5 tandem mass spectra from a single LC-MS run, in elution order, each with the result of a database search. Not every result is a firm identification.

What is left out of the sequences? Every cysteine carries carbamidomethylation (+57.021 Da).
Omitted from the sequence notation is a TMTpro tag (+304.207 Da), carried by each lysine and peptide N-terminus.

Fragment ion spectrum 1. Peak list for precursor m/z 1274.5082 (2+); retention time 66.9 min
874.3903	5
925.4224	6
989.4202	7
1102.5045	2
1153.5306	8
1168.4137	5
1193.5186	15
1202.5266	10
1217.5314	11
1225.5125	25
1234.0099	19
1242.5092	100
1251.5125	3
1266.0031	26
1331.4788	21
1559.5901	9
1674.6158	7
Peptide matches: {"SM(ox)GYDDLDYGMMSDY(ph)GTAR": "leaning", "SM(ox)GYDDLDY(ph)GMMSDYGTAR": "doubtful"}
Protein's organism: Homo sapiens; Measured neutral mass: 2547.002 Da
Interpreted peaks, taking the likeliest candidate:
874.3903	5	b5
925.4224	6	b6-CH4SO
989.4202	7	b6
1102.5045	2	b7
1153.5306	8	b8-CH4SO
1168.4137	5	y10
1193.5186	15	n/a
1202.5266	10	n/a
1217.5314	11	b8
1225.5125	25	parent-H3PO4^2
1234.0099	19	n/a
1242.5092	100	parent-CH4SO^2
1251.5125	3	n/a
1266.0031	26	parent-NH3^2
1331.4788	21	y11
1559.5901	9	y13
1674.6158	7	y14

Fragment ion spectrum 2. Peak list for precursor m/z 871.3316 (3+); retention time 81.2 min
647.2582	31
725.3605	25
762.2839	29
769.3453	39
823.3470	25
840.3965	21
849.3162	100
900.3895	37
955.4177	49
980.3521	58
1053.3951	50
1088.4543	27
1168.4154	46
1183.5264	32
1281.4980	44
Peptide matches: {"S(ph)MGYDDLDYGMMSDY(ph)GTAR": "confident"}
Precursor error: +1.9 ppm; Bond coverage: 8 of 18; Protein's organism: Homo sapiens; Measured neutral mass: 2610.973 Da; Order not fixed by the main ion series: S1-Y4, L7-D8, G10-M11, Y15-R19
Interpreted peaks:
647.2582	31	y5
725.3605	25	b4-H3PO4
762.2839	29	y6
769.3453	39	n/a
823.3470	25	b4
840.3965	21	b5-H3PO4
849.3162	100	y7
900.3895	37	n/a
955.4177	49	b6-H3PO4
980.3521	58	y8
1053.3951	50	b6
1088.4543	27	n/a
1168.4154	46	y10
1183.5264	32	b8-H3PO4
1281.4980	44	b8

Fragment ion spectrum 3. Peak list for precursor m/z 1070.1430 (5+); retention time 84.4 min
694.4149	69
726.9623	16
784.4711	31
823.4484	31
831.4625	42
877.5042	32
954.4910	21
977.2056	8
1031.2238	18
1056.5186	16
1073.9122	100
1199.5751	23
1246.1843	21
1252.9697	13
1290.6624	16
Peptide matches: {"FLKDNLIDANGGSRPPWPPLEY(ph)QPYQSIYVGGMMEGEGK": "doubtful", "FLKDNLIDANGGSRPPWPPLEYQPY(ph)QSIYVGGMMEGEGK": "doubtful", "FLKDNLIDANGGSRPPWPPLEYQPYQSIY(ph)VGGMMEGEGK": "doubtful"}
Measured neutral mass: 5345.679 Da
Interpreted peaks, taking the likeliest candidate:
694.4149	69	y4
726.9623	16	b7^2
784.4711	31	b8^2
823.4484	31	y5
831.4625	42	n/a
877.5042	32	n/a
954.4910	21	y6
977.2056	8	n/a
1031.2238	18	n/a
1056.5186	16	n/a
1073.9122	100	n/a
1199.5751	23	y9
1246.1843	21	n/a
1252.9697	13	n/a
1290.6624	16	n/a

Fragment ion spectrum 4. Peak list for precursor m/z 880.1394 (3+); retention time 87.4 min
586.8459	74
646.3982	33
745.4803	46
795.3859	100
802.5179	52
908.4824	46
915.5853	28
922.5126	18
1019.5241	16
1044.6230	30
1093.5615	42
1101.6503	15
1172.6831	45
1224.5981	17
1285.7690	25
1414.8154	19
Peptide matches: {"LEVVGLEGAIEMGQIY(ph)TK": "confident"}
Precursor error: -0.8 ppm; Bond coverage: 10 of 17; Protein's organism: Homo sapiens; Measured neutral mass: 2637.396 Da; Order not fixed by the main ion series: L1-V4, G5-L6, G13-Q14, Y16-K18
Interpreted peaks:
586.8459	74	n/a
646.3982	33	n/a
745.4803	46	b4
795.3859	100	y3
802.5179	52	n/a
908.4824	46	y4
915.5853	28	b6
922.5126	18	n/a
1019.5241	16	y5-NH3
1044.6230	30	b7
1093.5615	42	y6
1101.6503	15	b8
1172.6831	45	b9
1224.5981	17	y7
1285.7690	25	b10
1414.8154	19	b11

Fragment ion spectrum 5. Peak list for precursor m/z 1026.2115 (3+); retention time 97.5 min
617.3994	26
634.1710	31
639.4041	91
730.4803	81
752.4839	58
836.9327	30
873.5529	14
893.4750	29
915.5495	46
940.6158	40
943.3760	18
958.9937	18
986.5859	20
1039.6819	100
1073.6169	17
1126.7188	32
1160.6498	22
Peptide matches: {"VVNLPLVSSTY(ph)DLMSSAYLSTK": "leaning", "VVNLPLVSS(ph)TYDLMSSAYLSTK": "doubtful", "VVNLPLVSST(ph)YDLMSSAYLSTK": "doubtful"}
Protein's organism: Homo sapiens; Measured neutral mass: 3075.613 Da
Interpreted peaks, taking the likeliest candidate:
617.3994	26	b3
634.1710	31	n/a
639.4041	91	y3
730.4803	81	b4
752.4839	58	y4
836.9327	30	n/a
873.5529	14	n/a
893.4750	29	n/a
915.5495	46	y5
940.6158	40	b6
943.3760	18	n/a
958.9937	18	n/a
986.5859	20	y6
1039.6819	100	b7
1073.6169	17	y7
1126.7188	32	b8
1160.6498	22	y8

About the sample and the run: Origin (species): Homo sapiens. Urea lysis, trypsin digestion, phosphotyrosine immunoprecipitation or global IMAC enrichment after high-pH RP fractionation (12 fractions), TMTpro 16-plex labelling, nanoLC-MS/MS on Q Exactive HF-X with top-20 DDA. Recorded for this sample: strain: Cuto28 (ROS1 fusion lung adenocarcinoma cell line); material: cells. Digestion protease: trypsin.